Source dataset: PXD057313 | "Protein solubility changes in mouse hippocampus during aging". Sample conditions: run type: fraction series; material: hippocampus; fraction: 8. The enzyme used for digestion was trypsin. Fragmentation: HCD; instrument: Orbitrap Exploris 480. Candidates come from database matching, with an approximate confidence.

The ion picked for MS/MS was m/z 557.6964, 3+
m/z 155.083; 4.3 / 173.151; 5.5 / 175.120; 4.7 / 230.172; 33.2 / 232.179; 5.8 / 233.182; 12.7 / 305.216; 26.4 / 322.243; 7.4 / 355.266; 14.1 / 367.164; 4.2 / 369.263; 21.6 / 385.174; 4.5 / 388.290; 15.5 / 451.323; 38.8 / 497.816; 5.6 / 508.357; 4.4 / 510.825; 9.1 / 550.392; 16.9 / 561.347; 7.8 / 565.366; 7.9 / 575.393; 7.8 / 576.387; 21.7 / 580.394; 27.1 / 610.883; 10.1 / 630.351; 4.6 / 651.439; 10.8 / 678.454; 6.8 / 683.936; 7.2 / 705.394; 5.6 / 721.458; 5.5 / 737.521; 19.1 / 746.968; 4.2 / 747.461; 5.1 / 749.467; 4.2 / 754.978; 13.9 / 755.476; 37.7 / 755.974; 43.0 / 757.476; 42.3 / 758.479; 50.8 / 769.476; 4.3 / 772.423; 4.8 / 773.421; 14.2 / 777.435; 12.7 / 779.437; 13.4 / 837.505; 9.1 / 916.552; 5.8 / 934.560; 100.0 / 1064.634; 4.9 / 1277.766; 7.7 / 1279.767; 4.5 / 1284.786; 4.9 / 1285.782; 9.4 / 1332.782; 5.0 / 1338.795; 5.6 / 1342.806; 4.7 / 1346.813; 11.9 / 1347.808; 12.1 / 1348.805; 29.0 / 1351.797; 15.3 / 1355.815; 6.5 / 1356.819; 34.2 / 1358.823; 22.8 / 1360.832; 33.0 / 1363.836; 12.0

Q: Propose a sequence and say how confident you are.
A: (+304.21)-K(+304.21)PGETVK(+304.21)
Assignment confidence: 0.95

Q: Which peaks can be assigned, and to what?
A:
934.560	y6
451.323	y1
305.216	intact tag
369.263	b1++
737.521	b1
550.392	y2
651.439	y3
610.883	b6++
837.505	y5
510.825	b4++
561.347	b5++
916.552	y6-H2O
385.174	internal PGET

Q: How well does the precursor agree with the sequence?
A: Taking 557.6922 as the calculated m/z, the error equals +7.5 ppm.

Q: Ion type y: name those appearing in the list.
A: y1, y2, y3, y5 and y6.

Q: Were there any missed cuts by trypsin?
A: No missed cleavages.

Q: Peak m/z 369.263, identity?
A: m/z 369.263 is labelled b1++, which refers to the first residue (K), charge 2+.